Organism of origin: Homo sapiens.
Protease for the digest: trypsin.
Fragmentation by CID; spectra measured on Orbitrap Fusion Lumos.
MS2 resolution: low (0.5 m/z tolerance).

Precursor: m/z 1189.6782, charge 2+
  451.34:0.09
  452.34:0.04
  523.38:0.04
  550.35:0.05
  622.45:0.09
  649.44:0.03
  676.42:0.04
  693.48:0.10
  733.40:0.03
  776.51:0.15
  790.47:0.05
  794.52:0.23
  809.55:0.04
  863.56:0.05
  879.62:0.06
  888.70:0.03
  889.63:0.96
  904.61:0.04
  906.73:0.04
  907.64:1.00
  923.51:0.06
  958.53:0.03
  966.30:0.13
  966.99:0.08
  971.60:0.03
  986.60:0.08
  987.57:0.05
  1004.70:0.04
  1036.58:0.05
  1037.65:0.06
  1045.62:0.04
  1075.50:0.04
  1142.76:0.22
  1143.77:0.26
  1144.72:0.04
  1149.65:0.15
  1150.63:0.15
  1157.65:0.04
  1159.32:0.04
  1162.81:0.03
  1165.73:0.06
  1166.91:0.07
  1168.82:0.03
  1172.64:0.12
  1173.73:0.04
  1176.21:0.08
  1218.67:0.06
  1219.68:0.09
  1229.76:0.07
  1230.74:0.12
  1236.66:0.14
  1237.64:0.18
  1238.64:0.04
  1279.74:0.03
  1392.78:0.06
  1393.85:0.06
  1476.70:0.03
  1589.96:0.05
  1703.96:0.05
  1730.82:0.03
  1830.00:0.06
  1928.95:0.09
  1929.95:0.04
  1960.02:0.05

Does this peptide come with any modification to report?
Yes. On the peptide: a TMTpro tag on the N-terminus and a TMTpro tag on K17.

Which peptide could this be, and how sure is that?
(+304.21)-LEEGGPVYSPPAEVVVK(+304.21) [99%]

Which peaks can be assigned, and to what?
y15-H2O 2+ = 907.64, y8 = 1142.76, b8 = 1149.65, b9 = 1236.66, y1 = 451.34, b9-NH3 = 1219.68, b7 = 986.60, y9 = 1229.76, b9-H2O = 1218.67, y10 = 1392.78, b7 13C = 987.57, y2 = 550.35, b5 = 790.47, y7 = 1045.62, b3 = 676.42, y1 13C = 452.34, y3 = 649.44, a7 = 958.53, b4 = 733.40

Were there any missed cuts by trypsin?
No site was missed.

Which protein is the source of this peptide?
Mitochondrial proton/calcium exchanger protein (LETM1, O95202), residues 134 to 150.